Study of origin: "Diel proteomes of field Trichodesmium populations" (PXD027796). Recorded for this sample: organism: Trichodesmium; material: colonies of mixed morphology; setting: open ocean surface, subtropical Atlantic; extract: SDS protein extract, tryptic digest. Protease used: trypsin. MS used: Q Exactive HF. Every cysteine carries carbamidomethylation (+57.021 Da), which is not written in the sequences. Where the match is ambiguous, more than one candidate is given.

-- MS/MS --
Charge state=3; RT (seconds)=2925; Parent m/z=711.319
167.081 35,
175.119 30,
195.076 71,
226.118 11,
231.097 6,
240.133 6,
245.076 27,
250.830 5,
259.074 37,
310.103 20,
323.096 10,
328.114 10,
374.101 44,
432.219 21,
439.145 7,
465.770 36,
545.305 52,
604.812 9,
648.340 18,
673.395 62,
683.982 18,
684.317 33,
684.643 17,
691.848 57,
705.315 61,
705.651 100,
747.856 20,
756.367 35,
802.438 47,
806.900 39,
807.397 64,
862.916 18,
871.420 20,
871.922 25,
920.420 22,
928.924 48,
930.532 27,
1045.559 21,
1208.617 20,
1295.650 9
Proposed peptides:
1) QM[Oxidation]EETDSSYDKEKLQER | 0.99
Modified residues: oxidation on M2 | Chemical formula: C86H138N24O37S | Explained intensity: 56% | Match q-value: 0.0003
Ions assigned:
705.651: p-NH3+++
673.395: y5
705.315: p-H2O+++
691.848: y11++
545.305: y4
928.924: y15++
802.438: y6
259.074: b2-NH3
465.770: y7++
175.119: y1
930.532: y7
920.420: y15-NH3++
432.219: y3
1045.559: y8
1208.617: y9
648.340: y10++
604.812: y9++
1295.650: y10
231.097: int ET